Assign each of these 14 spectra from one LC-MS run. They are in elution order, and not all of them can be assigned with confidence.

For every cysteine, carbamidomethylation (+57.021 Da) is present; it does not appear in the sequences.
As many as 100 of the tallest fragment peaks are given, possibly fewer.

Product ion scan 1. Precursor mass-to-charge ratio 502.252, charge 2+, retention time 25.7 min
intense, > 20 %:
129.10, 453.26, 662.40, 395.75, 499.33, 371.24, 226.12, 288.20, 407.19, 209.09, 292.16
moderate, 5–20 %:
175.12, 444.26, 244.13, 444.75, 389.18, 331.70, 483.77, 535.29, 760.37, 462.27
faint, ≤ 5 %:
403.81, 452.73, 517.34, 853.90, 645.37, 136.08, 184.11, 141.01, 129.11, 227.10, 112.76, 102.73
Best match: DKYKT(ph)LR
Match confidence: 99%
Theoretical neutral mass: 1002.4899 Da | Neutral mass: 1002.489 Da
Fragment ions: 453.26 (p-H3PO4++), 662.40 (y5-H3PO4), 395.75 (y6-H3PO4++), 499.33 (y4-H3PO4), 371.24 (y3-H3PO4), 226.12 (b2-H2O), 288.20 (y2), 407.19 (b3), 292.16 (internal-KY), 175.12 (y1), 244.13 (b2), 389.18 (b3-H2O), 331.70 (y5-H3PO4++), 535.29 (b4), 760.37 (y5), 136.08 (imm Y), 227.10 (b2-NH3)

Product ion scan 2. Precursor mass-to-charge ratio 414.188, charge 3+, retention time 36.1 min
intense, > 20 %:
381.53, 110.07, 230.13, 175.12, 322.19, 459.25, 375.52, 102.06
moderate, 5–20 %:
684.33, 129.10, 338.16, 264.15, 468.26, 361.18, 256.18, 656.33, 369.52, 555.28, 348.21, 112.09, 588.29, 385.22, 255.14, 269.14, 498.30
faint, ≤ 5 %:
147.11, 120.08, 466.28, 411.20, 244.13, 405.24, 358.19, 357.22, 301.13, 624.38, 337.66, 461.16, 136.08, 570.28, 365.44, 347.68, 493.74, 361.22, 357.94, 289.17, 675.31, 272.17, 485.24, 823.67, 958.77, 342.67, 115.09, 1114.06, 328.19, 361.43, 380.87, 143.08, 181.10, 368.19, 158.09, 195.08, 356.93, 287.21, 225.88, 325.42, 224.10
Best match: RVET(ph)SEHFR
Match confidence: 98%
Theoretical neutral mass: 1239.5398 Da | Organism: Homo sapiens | Neutral mass: 1239.542 Da
Fragment ions: 381.53 (p-H3PO4+++), 110.07 (imm H), 230.13 (y3++), 175.12 (y1), 322.19 (y2), 459.25 (y3), 102.06 (imm E), 684.33 (b6-H3PO4), 338.16 (y5++), 468.26 (b4-H3PO4), 256.18 (b2), 555.28 (b5-H3PO4), 112.09 (imm R-NH3), 588.29 (y4), 385.22 (b3), 120.08 (imm F), 411.20 (b7-H3PO4++), 357.22 (a3), 570.28 (y4-H2O), 493.74 (y8-H3PO4++), 342.67 (b6-H3PO4++), 368.19 (b3-NH3), 158.09 (y1-NH3)

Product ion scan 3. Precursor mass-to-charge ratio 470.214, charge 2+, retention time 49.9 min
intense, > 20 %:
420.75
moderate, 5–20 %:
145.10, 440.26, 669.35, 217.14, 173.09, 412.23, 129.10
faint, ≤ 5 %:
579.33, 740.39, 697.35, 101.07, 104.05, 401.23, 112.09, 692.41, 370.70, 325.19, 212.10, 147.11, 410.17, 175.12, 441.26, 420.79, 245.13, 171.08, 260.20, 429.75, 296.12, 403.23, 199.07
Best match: TAS(ph)EPNLK
Match confidence: 99%
Theoretical neutral mass: 938.4110 Da | Neutral mass: 938.413 Da
Fragment ions: 145.10 (a2), 669.35 (y6-H3PO4), 173.09 (b2), 129.10 (y1-H2O), 740.39 (y7-H3PO4), 370.70 (y7-H3PO4++), 325.19 (internal-PNL), 147.11 (y1), 260.20 (y2)

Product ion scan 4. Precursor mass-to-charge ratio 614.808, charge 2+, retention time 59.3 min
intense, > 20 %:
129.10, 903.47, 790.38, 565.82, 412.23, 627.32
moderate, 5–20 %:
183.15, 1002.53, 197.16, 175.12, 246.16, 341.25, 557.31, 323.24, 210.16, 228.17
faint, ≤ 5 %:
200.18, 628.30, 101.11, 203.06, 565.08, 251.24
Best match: KVIYSQPS(ph)AR
Match confidence: 90%
Competing matches: KVIYS(ph)QPSAR (prob. 10%)
The fragments leave the site open.
Theoretical neutral mass: 1227.6013 Da | Organism: Homo sapiens | Neutral mass: 1227.601 Da
Fragment ions (first sequence): 903.47 (y8-H3PO4), 790.38 (y7-H3PO4), 565.82 (p-H3PO4++), 412.23 (y4-H3PO4), 627.32 (y6-H3PO4), 1002.53 (y9-H3PO4), 175.12 (y1), 246.16 (y2), 341.25 (b3), 323.24 (b3-H2O), 210.16 (b2-H2O), 228.17 (b2), 200.18 (a2), 101.11 (a1)

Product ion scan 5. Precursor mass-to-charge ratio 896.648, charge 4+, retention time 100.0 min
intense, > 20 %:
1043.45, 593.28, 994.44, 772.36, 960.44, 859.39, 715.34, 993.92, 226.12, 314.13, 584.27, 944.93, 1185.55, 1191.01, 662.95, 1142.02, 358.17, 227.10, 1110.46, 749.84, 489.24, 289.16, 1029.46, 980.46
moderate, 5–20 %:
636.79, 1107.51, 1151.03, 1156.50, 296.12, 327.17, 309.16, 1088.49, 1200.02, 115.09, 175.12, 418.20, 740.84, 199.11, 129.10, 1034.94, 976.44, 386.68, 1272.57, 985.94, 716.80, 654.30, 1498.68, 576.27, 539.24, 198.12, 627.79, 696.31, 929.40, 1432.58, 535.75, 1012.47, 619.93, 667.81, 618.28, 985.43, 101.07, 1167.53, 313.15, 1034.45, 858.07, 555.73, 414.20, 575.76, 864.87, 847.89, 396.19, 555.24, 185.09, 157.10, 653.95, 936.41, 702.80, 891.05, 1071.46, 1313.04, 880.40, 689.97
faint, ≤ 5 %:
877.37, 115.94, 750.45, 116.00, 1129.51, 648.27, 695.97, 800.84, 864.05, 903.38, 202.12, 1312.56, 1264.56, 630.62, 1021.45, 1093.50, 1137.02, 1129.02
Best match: ARRSS(ph)EEVDGQHPAQEEVPESPQTSGPEAENR
Match confidence: 50%
Competing matches: ARRS(ph)SEEVDGQHPAQEEVPESPQTSGPEAENR (prob. 45%)
The fragments leave the site open.
Organism: Homo sapiens | Neutral mass: 3582.563 Da
Fragment ions (first sequence): 1043.45 (b18++), 593.28 (y11++), 772.36 (y7), 960.44 (y9), 859.39 (y8), 715.34 (y6), 993.92 (b17++), 226.12 (internal-PQ), 314.13 (internal-PES), 584.27 (y11-H2O++), 944.93 (b17-H3PO4++), 1185.55 (y11), 1191.01 (b21-H2O++), 662.95 (b17+++), 358.17 (y6++), 227.10 (internal-PE), 1110.46 (b9), 749.84 (y14++), 489.24 (y4), 289.16 (y2), 636.79 (y12++), 1107.51 (b20-H3PO4++), 1151.03 (b21-H3PO4++), 1156.50 (b20++), 296.12 (internal-PES-H2O), 327.17 (internal-PQT), 309.16 (internal-PQT-H2O), 1088.49 (y10), 1200.02 (b21++), 175.12 (y1), 418.20 (y3), 740.84 (y14-H2O++), 199.11 (internal-PE-CO), 1034.94 (b18-NH3++), 386.68 (y7++), 1272.57 (y12), 716.80 (b12++), 1498.68 (y14), 539.24 (internal-PESPQ), 198.12 (internal-PQ-CO), 627.79 (y12-H2O++), 929.40 (b16++), 535.75 (y10-H2O++), 1012.47 (b9-H3PO4), 619.93 (b16+++), 667.81 (b12-H3PO4++), 618.28 (y5), 101.07 (imm Q), 1167.53 (y11-H2O), 313.15 (internal-SPQ), 1034.45 (b18-H2O++), 555.73 (b9++), 414.20 (internal-SPQT), 864.87 (b15++), 555.24 (internal-PAQEE), 185.09 (internal-SP), 157.10 (internal-SP-CO), 1071.46 (y10-NH3), 880.40 (b16-H3PO4++), 648.27 (b11++), 695.97 (b18+++), 800.84 (b14++), 1312.56 (b23++)

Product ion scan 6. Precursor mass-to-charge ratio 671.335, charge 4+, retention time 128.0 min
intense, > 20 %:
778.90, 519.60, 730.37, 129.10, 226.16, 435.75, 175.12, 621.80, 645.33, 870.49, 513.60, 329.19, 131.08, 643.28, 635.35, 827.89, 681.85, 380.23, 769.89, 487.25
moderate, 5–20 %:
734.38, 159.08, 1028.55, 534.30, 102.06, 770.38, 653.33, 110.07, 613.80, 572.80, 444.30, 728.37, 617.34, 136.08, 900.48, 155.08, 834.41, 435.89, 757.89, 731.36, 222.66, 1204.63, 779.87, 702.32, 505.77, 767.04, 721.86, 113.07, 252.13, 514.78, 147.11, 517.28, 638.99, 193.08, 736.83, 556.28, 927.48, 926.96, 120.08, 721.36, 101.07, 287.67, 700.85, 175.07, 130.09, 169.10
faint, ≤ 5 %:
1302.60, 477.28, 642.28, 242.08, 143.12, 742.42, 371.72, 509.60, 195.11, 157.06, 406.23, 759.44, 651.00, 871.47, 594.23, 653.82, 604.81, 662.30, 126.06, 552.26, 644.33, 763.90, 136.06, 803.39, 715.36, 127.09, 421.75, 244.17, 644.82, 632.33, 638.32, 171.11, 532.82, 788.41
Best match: GTPKPPGPPAQPPGPPNAS(ph)SNPDLRR
Match confidence: 60%
Competing matches: GTPKPPGPPAQPPGPPNASS(ph)NPDLRR (prob. 40%)
The fragments leave the site open.
Organism: Homo sapiens | Neutral mass: 2681.311 Da
Fragment ions (first sequence): 778.90 (y15-H3PO4++), 730.37 (y14-H3PO4++), 175.12 (y1), 131.08 (a2), 635.35 (b7), 827.89 (y15++), 681.85 (y13-H3PO4++), 380.23 (internal-KPPG), 159.08 (b2), 1028.55 (b11), 653.33 (y12-H3PO4++), 444.30 (y3), 617.34 (b7-H2O), 900.48 (b10), 222.66 (y3++), 702.32 (y12++), 505.77 (b11-H2O++), 767.04 (y22+++), 252.13 (internal-PPG), 514.78 (b11++), 517.28 (internal-PPGPPA), 556.28 (y10-H3PO4++), 101.07 (imm Q), 477.28 (internal-PKPPG), 406.23 (b9-H2O++), 604.81 (y11-H3PO4++), 552.26 (y15+++)

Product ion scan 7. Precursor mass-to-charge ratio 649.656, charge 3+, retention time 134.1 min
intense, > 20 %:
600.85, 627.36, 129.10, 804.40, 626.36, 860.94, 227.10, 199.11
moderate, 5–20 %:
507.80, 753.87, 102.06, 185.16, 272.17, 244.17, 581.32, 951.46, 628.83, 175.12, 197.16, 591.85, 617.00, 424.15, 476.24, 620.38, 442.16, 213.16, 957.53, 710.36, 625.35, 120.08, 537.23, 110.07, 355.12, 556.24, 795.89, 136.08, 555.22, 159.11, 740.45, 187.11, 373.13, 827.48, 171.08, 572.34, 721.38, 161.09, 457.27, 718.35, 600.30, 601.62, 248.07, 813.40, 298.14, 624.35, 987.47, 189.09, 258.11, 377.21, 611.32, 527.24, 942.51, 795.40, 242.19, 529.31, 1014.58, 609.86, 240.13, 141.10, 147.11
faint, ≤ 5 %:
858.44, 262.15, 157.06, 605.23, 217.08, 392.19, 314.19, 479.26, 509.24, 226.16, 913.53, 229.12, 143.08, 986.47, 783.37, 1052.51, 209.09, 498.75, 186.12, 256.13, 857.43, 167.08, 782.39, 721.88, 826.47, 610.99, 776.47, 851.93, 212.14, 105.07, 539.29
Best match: KITSYFLNEGS(ph)QARPR
Match confidence: 95%
Theoretical neutral mass: 1945.9411 Da | Organism: Homo sapiens | Neutral mass: 1945.946 Da
Fragment ions: 627.36 (y5), 804.40 (y14-H3PO4++), 860.94 (y15-H3PO4++), 753.87 (y13-H3PO4++), 102.06 (imm E), 272.17 (y2), 628.83 (y11-H3PO4++), 175.12 (y1), 617.00 (p-H3PO4+++), 710.36 (y12-H3PO4++), 120.08 (imm F), 136.08 (imm Y), 377.21 (y7-H3PO4++), 242.19 (b2), 314.19 (y5++), 498.75 (y9-H3PO4++)

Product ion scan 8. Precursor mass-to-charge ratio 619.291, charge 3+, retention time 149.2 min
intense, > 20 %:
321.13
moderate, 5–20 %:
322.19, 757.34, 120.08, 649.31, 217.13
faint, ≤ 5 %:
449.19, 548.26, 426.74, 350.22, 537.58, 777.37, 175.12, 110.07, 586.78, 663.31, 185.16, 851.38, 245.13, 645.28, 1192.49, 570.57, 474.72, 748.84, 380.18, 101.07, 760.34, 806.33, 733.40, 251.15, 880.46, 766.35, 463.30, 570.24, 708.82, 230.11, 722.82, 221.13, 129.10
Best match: IVHLSNS(ph)FTQTVNCR
Match confidence: 65%
Competing matches: IVHLS(ph)NSFTQTVNCR (prob. 25%); IVHLSNSFT(ph)QTVNCR (prob. 5%)
The fragments leave the site open.
Organism: Homo sapiens | Neutral mass: 1854.851 Da
Fragment ions (first sequence): 120.08 (imm F), 649.31 (y5), 449.19 (y3), 548.26 (y4), 350.22 (b3), 777.37 (y6), 175.12 (y1), 110.07 (imm H), 185.16 (a2), 1192.49 (y9), 380.18 (y6-H2O++), 101.07 (imm Q), 760.34 (y6-NH3), 733.40 (b7-H3PO4), 880.46 (b8-H3PO4), 463.30 (b4)

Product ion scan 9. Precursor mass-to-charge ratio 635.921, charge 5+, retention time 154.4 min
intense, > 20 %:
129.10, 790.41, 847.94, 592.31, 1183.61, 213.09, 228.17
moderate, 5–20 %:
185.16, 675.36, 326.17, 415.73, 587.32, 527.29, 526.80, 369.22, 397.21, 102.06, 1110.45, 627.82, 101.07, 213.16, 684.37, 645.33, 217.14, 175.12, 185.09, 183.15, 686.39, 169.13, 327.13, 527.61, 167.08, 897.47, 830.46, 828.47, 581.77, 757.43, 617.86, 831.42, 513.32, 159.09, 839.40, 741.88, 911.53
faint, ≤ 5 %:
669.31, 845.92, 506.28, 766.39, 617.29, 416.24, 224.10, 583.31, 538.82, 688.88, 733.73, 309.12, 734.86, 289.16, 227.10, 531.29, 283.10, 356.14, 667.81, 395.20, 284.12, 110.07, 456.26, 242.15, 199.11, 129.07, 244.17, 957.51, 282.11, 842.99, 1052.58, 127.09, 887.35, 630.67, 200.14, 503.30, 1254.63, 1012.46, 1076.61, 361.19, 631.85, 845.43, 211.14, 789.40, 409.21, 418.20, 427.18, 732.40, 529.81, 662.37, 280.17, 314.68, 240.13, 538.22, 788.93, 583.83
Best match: VKPPPS(ph)PTTEGPSLQPDLAPEEAAGTQRPK
Match confidence: 55%
Competing matches: VKPPPSPTTEGPS(ph)LQPDLAPEEAAGTQRPK (prob. 15%); VKPPPSPTT(ph)EGPSLQPDLAPEEAAGTQRPK (prob. 10%); VKPPPSPT(ph)TEGPSLQPDLAPEEAAGTQRPK (prob. 5%)
The fragments leave the site open.
Organism: Homo sapiens | Neutral mass: 3174.569 Da
Fragment ions (first sequence): 129.10 (y1-H2O), 790.41 (y15++), 592.31 (y11++), 1183.61 (y11), 228.17 (b2), 675.36 (y13-H2O++), 326.17 (internal-PDL), 397.21 (internal-PDLA), 102.06 (imm E), 627.82 (y12++), 101.07 (imm Q), 684.37 (y13++), 686.39 (y6), 828.47 (y8), 757.43 (y7), 741.88 (y14++), 669.31 (b6-NH3), 845.92 (y16-NH3++), 734.86 (b14++), 356.14 (internal-PEE), 395.20 (y11+++), 284.12 (internal-EGP), 244.17 (y2), 957.51 (y9), 1254.63 (y12), 845.43 (y16-H2O++), 211.14 (b2-NH3), 427.18 (internal-APEE)

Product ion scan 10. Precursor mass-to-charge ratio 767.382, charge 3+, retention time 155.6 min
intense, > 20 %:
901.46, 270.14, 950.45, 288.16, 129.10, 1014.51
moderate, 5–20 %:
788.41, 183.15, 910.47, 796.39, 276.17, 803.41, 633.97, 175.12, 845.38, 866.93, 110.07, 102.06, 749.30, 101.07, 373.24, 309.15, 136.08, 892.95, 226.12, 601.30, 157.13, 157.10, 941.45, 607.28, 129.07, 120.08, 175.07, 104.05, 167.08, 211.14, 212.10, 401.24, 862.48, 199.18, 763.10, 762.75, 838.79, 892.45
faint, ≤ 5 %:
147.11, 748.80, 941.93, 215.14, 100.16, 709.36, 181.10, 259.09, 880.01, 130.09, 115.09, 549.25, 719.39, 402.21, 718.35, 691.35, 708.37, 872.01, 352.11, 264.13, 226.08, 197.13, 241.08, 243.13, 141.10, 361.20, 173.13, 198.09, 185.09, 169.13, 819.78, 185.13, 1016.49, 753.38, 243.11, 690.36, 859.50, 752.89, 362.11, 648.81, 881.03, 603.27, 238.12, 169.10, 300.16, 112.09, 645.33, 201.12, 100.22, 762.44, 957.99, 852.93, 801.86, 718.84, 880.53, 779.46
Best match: SSLIPISGHRAS(ph)PNPVAMETR
Match confidence: 95%
Theoretical neutral mass: 2299.1144 Da | Organism: Homo sapiens | Neutral mass: 2299.124 Da
Fragment ions: 901.46 (y17-H3PO4++), 270.14 (b3-H2O), 950.45 (y17++), 288.16 (b3), 1014.51 (y9), 183.15 (internal-IP-CO), 796.39 (y15-H3PO4++), 276.17 (y2), 803.41 (y7), 175.12 (y1), 845.38 (y15++), 110.07 (imm H), 102.06 (imm E), 373.24 (a4), 309.15 (internal-PNP), 941.45 (y17-H2O++), 607.28 (y5), 175.07 (b2), 104.05 (imm M), 211.14 (internal-IP), 212.10 (internal-PN), 401.24 (b4), 941.93 (y17-NH3++), 402.21 (y7++), 197.13 (internal-PV), 173.13 (internal-SL-CO), 169.13 (internal-PV-CO), 753.38 (y14-H3PO4++ isotope), 752.89 (y14-H3PO4++), 112.09 (imm R-NH3), 201.12 (internal-SL), 957.99 (y18-H3PO4++), 852.93 (y16-H3PO4++), 801.86 (y14++)

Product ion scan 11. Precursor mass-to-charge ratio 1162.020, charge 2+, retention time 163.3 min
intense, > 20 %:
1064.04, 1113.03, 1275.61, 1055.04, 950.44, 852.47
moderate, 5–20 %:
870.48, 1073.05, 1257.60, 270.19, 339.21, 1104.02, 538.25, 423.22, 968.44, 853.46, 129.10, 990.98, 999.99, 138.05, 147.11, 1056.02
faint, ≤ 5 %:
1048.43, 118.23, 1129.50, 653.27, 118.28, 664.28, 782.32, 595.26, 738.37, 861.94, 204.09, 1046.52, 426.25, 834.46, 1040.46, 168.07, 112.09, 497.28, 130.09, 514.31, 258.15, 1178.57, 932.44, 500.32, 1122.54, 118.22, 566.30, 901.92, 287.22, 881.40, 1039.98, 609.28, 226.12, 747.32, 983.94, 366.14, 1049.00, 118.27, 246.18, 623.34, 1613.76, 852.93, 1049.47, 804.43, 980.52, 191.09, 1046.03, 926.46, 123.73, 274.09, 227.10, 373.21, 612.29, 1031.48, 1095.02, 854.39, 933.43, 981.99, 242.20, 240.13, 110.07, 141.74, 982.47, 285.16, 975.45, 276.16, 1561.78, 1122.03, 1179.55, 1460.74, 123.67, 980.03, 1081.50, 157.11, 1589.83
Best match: RLS(ph)SAS(ph)TGKPPLSVEDDFEK
Match confidence: 75%
Competing matches: RLSS(ph)AS(ph)TGKPPLSVEDDFEK (prob. 20%)
The fragments leave the site open.
Neutral mass: 2322.025 Da
Fragment ions (first sequence): 1113.03 (p-H3PO4++), 1275.61 (y11), 950.44 (b9-H3PO4), 1257.60 (y11-H2O), 270.19 (b2), 339.21 (b3-H3PO4), 538.25 (y4), 423.22 (y3), 968.44 (y8), 129.10 (y1-H2O), 147.11 (y1), 1048.43 (b9), 653.27 (y5), 664.28 (b6-H3PO4), 782.32 (y6), 595.26 (b5), 426.25 (b4-H3PO4), 112.09 (imm R-NH3), 497.28 (b5-H3PO4), 130.09 (y1-NH3), 258.15 (y2-H2O), 1178.57 (y10), 901.92 (b17-H3PO4++), 881.40 (y7), 1039.98 (b19-H3PO4++), 623.34 (internal-PPLSVE), 242.20 (a2), 975.45 (b18-H3PO4++), 276.16 (y2), 1561.78 (y14), 1460.74 (y13), 1081.50 (y9)

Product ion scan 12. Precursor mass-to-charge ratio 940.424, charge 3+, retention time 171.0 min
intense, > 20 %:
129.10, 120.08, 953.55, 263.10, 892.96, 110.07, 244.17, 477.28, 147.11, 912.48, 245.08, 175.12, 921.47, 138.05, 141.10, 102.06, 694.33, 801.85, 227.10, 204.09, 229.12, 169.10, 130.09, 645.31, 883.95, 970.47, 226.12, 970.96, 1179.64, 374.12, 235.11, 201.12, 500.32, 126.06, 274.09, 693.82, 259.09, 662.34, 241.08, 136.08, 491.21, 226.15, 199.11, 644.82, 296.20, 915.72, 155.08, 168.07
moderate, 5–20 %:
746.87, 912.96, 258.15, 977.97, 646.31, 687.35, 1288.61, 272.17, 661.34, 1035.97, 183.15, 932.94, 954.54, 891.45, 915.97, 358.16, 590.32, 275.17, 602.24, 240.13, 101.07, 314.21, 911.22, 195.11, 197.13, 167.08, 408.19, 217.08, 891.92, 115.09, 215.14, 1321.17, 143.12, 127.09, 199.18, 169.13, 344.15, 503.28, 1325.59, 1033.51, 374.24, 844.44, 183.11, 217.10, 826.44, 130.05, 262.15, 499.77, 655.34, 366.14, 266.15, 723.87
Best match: FDLDEEMGPPGSS(ph)PTPEPPQKEVQK
Match confidence: 55%
Competing matches: FDLDEEMGPPGSSPT(ph)PEPPQKEVQK (prob. 35%)
The fragments leave the site open.
Organism: Homo sapiens | Neutral mass: 2818.250 Da
Fragment ions (first sequence): 129.10 (y1-H2O), 120.08 (imm F), 953.55 (y8), 263.10 (b2), 892.96 (y17-H3PO4++), 477.28 (y8++), 147.11 (y1), 921.47 (y18-H3PO4++), 102.06 (imm E), 130.09 (y1-NH3), 970.47 (y18++), 1179.64 (y10), 374.12 (internal-DEE), 235.11 (a2), 491.21 (b4), 258.15 (y2-NH3), 1035.97 (y19++), 932.94 (y17-H2O++), 358.16 (internal-LDE), 590.32 (y10++), 275.17 (y2), 602.24 (b5-H2O), 101.07 (imm Q), 344.15 (internal-DLD), 503.28 (y4), 374.24 (y3), 844.44 (y16-H3PO4++), 723.87 (y13-H3PO4++)

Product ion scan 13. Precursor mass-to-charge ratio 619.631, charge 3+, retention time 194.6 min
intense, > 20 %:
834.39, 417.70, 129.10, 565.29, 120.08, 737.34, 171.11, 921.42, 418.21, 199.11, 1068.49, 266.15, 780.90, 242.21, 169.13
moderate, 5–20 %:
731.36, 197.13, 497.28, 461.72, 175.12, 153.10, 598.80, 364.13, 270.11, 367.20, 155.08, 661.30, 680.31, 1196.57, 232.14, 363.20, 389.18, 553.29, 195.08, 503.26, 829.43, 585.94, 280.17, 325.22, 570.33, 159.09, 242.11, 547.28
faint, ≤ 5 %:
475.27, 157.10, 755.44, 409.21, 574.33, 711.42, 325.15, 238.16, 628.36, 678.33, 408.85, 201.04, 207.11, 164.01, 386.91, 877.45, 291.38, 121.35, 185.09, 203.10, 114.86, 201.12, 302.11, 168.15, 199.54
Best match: TPVS(ph)PVKFSPGDFWGR
Match confidence: 99%
Theoretical neutral mass: 1855.8658 Da | Organism: Homo sapiens | Neutral mass: 1855.871 Da
Fragment ions: 834.39 (y7), 417.70 (y7++), 565.29 (y4), 120.08 (imm F), 737.34 (y6), 171.11 (a2), 921.42 (y8), 199.11 (b2), 1068.49 (y9), 780.90 (y14-H3PO4++), 169.13 (internal-PV-CO), 731.36 (y13-H3PO4++), 197.13 (internal-PV), 175.12 (y1), 598.80 (y10++), 364.13 (internal-PVS(ph)), 270.11 (internal-PGD), 367.20 (b4-H3PO4), 155.08 (internal-PG), 661.30 (b6), 680.31 (y5), 1196.57 (y10), 232.14 (y2), 363.20 (internal-KFS), 389.18 (internal-FSPG), 829.43 (y15-H3PO4++), 585.94 (y15+++), 280.17 (b3-H2O), 325.22 (internal-PVK), 159.09 (imm W), 242.11 (internal-SPG), 547.28 (y4-H2O), 157.10 (internal-SP-CO), 185.09 (internal-SP)

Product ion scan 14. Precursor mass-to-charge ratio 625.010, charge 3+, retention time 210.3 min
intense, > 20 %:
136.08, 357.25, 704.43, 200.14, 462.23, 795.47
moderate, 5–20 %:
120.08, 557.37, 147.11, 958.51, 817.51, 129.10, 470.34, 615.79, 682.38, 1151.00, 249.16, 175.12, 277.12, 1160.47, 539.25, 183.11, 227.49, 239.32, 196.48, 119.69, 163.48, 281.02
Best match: IKS(ph)LEEIYLFSLPIK
Match confidence: 99%
Theoretical neutral mass: 1872.0050 Da | Organism: Homo sapiens | Neutral mass: 1872.008 Da
Fragment ions: 136.08 (imm Y), 357.25 (y3), 704.43 (y6), 795.47 (b7-H3PO4), 120.08 (imm F), 557.37 (y5), 147.11 (y1), 958.51 (b8-H3PO4), 817.51 (y7), 129.10 (y1-H2O), 470.34 (y4), 682.38 (b6-H3PO4)

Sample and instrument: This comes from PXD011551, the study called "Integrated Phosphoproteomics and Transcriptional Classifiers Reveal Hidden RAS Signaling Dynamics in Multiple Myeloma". The sample was obtained from Homo sapiens. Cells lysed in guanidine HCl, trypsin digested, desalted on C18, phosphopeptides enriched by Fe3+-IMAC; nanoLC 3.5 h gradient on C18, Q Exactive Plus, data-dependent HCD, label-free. Experimental condition: health: multiple myeloma; strain: MM.1S; extract: phosphopeptide enrichment (Fe3+-IMAC). Peptides were generated by digestion with trypsin. Fragmentation: HCD; instrument: Q Exactive Plus.